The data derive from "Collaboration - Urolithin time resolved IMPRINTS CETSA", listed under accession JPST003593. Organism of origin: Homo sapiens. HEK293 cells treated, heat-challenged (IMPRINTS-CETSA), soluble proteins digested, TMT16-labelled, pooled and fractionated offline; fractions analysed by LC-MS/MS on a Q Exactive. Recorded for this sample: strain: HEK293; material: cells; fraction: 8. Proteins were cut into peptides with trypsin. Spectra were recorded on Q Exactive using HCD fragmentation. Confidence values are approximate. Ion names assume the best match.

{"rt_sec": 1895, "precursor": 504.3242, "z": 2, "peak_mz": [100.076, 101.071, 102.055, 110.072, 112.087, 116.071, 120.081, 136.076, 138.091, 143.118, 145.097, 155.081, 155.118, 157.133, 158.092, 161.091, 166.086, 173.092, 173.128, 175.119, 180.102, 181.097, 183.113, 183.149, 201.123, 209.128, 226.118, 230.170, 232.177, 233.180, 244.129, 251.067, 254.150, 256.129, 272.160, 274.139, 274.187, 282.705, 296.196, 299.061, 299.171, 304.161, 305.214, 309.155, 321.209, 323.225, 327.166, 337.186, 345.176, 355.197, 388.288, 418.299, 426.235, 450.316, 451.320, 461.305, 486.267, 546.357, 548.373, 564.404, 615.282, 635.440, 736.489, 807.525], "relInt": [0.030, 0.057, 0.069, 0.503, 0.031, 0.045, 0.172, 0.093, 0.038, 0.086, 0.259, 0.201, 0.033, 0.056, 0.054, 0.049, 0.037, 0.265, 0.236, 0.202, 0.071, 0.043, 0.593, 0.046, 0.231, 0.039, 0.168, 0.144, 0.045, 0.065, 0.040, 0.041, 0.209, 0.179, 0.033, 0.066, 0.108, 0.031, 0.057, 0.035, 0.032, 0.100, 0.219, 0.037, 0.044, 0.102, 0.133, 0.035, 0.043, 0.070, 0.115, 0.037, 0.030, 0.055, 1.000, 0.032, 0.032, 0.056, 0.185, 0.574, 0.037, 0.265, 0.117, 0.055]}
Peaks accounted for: y1 (451.320) | b2-H2O (183.113) | y2 (564.404) | internal TA (173.092) | y3 (635.440) | internal TA-CO (145.097) | a2 (173.128) | b2 (201.123) | cleaved tag (305.214) | b3-H2O (254.150) | internal TA-H2O (155.081) | internal TAT-H2O (256.129) | internal ATA-H2O (226.118) | y4 (736.489) | b4-H2O (355.197) | internal TAT (274.139) | y5 (807.525) | internal TATA (345.176) | internal ATA (244.129) | b3 (272.160) | b5-H2O (426.235)
Interpretation: VTATALK[TMTpro] - near certain
Molecular formula: C39[13C]7H83N9[15N]2O13
Calculated monoisotopic mass: 1006.6347 Da
Mass error: -0.9 ppm
Matched intensity: 59%
Bond coverage: 5 of 6
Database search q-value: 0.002
From protein: Pre-rRNA-processing protein TSR2 homolog (TSR2, Q969E8)
Location: 122-128
Observed mass: 1006.634 Da
Residues the ladder does not order: V1-T2